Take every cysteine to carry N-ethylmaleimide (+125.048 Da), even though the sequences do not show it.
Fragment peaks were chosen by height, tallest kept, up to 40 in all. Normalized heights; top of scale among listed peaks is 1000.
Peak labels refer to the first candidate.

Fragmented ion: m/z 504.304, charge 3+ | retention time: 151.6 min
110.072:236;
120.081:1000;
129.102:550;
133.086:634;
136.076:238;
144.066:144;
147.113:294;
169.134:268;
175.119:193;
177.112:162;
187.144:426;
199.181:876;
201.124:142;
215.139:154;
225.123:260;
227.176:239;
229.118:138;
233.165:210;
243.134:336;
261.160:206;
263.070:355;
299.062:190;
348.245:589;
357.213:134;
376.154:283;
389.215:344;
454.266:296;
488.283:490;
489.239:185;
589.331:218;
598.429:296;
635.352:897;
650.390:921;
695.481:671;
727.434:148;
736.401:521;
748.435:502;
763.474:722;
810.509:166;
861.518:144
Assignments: 147.113 y1 +K; 389.215 y3 +NQ; 488.283 y4 +V; 635.352 y5 +F; 748.435 y6 +I; 861.518 y7 +I; 357.213 b3 +KID; 454.266 b4 +P; 650.390 b6 +PV; 763.474 b7 +I; 129.102 y1-18; 120.081 imm. F
Match: KIDPPVIIFVNQK (0.99)
Mods: none | Chemical formula: C72H119N17O18 | Monoisotopic mass: 1509.8919 Da | Explained intensity: 43% | Cleavages seen: 8 of 12 | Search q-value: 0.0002 | Neutral mass: 1509.890 Da

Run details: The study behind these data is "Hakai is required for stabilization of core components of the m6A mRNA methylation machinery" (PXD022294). This one is from Drosophila melanogaster. Recorded for this sample: strain: S2R+; material: cells; genotype: control knockdown (lacZ dsRNA). Enzyme: trypsin. The peptide ions were fragmented by HCD; the mass spectrometer was Q Exactive Plus.